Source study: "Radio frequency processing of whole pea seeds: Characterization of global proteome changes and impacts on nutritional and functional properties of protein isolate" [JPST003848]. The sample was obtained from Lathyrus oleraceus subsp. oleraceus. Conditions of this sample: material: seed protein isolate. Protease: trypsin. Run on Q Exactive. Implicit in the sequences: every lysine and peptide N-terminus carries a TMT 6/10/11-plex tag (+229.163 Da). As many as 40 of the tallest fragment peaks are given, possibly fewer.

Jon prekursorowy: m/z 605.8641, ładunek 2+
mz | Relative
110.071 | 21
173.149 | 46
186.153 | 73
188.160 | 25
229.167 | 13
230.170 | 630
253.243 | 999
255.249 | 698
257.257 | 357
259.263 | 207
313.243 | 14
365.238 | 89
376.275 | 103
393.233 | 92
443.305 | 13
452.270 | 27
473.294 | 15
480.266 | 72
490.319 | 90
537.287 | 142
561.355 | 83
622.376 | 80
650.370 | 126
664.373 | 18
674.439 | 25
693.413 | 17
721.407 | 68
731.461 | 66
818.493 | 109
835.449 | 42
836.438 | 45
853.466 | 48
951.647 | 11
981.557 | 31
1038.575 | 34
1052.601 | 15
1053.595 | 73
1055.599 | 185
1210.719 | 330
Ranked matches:
- YSGLANK	very high, 99%
Elemental formula: C49[13C]8H93N11[15N]2O15
Matched intensity: 43%
Annotation:
- 230.17: tag ion
- 365.24: a1
- 376.28: y1
- 393.23: b1
- 452.27: a2
- 473.29: y2-NH3
- 480.27: b2
- 490.32: y2
- 537.29: b3
- 561.36: y3
- 622.38: a4
- 650.37: b4
- 674.44: y4
- 693.41: a5
- 721.41: b5
- 731.46: y5
- 818.49: y6
- 835.45: b6
- 1210.72: precursor